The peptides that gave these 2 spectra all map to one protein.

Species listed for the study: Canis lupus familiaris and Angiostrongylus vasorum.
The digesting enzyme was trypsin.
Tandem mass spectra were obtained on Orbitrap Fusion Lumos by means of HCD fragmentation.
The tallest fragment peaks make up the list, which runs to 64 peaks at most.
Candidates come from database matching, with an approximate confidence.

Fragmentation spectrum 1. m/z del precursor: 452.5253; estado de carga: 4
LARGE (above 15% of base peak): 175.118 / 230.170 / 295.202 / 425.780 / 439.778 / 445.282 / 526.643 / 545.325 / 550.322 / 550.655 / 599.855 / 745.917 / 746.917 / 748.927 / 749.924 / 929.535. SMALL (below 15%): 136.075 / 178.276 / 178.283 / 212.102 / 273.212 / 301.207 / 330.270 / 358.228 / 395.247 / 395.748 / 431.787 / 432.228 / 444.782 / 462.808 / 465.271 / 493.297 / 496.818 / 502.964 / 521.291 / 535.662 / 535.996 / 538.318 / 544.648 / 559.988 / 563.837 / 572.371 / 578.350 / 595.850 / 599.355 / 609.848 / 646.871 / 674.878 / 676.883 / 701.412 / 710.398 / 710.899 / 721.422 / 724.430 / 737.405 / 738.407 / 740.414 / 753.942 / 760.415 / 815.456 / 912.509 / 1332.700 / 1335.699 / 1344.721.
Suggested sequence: [+229.1629]-AGYK[+229.1629]PNEGK[+229.1629]R
Assignment confidence: near certain
Alternative assignments: none
Peak identities:
136.075  Imm-Y
175.118  y1+
230.170  cleaved tag
273.212  a1+
295.202  y3++
301.207  b1+
358.228  b2+
439.778  b4++
465.271  y6++
493.297  a3+
502.964  y9+++
521.291  b3+
545.325  b6++
572.371  y3-NH3+
578.350  internal-GYK[+229.1629]
609.848  b7++
701.412  y4-NH3+
753.942  y9++
815.456  y5-NH3+
912.509  y6-NH3+
929.535  y6+

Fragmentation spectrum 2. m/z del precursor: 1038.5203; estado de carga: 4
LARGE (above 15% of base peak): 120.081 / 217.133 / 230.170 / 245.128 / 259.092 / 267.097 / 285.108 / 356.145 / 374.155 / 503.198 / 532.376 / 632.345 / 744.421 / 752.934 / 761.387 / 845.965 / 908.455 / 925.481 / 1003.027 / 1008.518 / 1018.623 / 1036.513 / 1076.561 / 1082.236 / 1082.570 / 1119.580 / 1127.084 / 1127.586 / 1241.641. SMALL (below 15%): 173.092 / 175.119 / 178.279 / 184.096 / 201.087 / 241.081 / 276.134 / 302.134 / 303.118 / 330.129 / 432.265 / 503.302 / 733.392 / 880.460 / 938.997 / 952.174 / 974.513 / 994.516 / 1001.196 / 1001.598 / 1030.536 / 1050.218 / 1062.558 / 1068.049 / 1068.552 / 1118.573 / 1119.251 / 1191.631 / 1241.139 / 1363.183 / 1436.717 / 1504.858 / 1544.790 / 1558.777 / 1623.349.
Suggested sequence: [+229.1629]-TTAEEFQPFFNEK[+100.0160]TFGAGEADC[+57.0215]GLRPLFEK[+229.1629]R
Assignment confidence: very likely
Alternative assignments: none
Peak identities:
120.081  Imm-F
173.092  internal-TA
175.119  y1+
201.087  internal-AE
217.133  internal-PF-CO
230.170  cleaved tag
241.081  internal-EE-H2O
245.128  internal-PF
259.092  internal-EE
276.134  internal-FQ
302.134  internal-TAE
330.129  internal-AEE
432.265  b2+
503.302  b3+
532.376  y2+
632.345  b4+
733.392  a5+
744.421  y10-NH3++
752.934  y10++
761.387  b5+
845.965  y12++
880.460  a6+
908.455  b6+
938.997  y14++
974.513  y15++
994.516  y16-NH3++
1001.598  y6-NH3+
1003.027  y16++
1008.518  a7+
1018.623  y6+
1036.513  b7+
1068.049  y17-NH3++
1068.552  y17-NH3++ 13C
1076.561  y17++
1118.573  y18-NH3++
1127.084  y18++
1127.586  y18++ 13C
1241.139  y19++
1241.641  y19++ 13C
1504.858  y10+

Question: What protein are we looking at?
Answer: Prothrombin (F2, A0A8C0SEK6, Canis lupus).

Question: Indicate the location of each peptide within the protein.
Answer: TTAEEFQPFFNEKTFGAGEADCGLRPLFEKR (314-344), AGYKPNEGKR (565-574).

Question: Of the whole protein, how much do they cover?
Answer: They cover 6% of the protein, 41 of its 636 residues.